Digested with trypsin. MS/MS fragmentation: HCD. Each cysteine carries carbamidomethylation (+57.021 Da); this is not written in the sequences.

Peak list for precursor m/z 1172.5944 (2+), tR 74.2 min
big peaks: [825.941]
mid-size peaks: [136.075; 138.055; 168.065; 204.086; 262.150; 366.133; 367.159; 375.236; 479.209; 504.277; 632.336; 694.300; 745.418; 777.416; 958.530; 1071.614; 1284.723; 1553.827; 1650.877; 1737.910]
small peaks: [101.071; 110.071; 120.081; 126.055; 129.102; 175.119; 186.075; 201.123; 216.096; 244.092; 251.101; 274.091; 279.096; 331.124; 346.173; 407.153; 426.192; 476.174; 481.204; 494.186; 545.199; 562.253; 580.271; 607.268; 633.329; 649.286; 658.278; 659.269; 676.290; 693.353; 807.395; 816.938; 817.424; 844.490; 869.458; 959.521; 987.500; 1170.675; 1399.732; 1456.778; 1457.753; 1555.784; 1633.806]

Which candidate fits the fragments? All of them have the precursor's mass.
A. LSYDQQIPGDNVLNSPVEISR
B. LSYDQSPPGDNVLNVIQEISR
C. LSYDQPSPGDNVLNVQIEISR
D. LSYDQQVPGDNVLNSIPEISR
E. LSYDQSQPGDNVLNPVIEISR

B, which is LSYDQSPPGDNVLNVIQEISR. b and y ions that find a matching peak: 10 for A, 22 for B, 19 for C, 9 for D and 12 for E.

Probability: 99%
Fragment annotation: 101.07 immonium Q; 136.08 immonium Y; 175.12 y(1); 201.12 b(2); 216.10 int(QS); 244.09 int(DQ); 251.10 int(SY); 262.15 y(2); 279.10 int(YD); 331.12 int(DQS); 346.17 b(3)-H2O; 367.16 int(PPGD); 375.24 y(3); 407.15 int(YDQ); 479.21 b(4); 481.20 int(PPGDN); 494.19 int(SYDQ); 504.28 y(4); 580.27 int(PPGDNV); 607.27 b(5); 632.34 y(5); 676.29 b(6)-H2O; 694.30 b(6); 745.42 y(6); 777.42 y(14) 2+; 816.94 y(15)-H2O 2+; 817.42 y(15)-NH3 2+; 825.94 y(15) 2+; 844.49 y(7); 869.46 y(16) 2+; 958.53 y(8); 1071.61 y(9); 1170.68 y(10); 1284.72 y(11); 1456.78 y(13); 1553.83 y(14); 1650.88 y(15); 1737.91 y(16)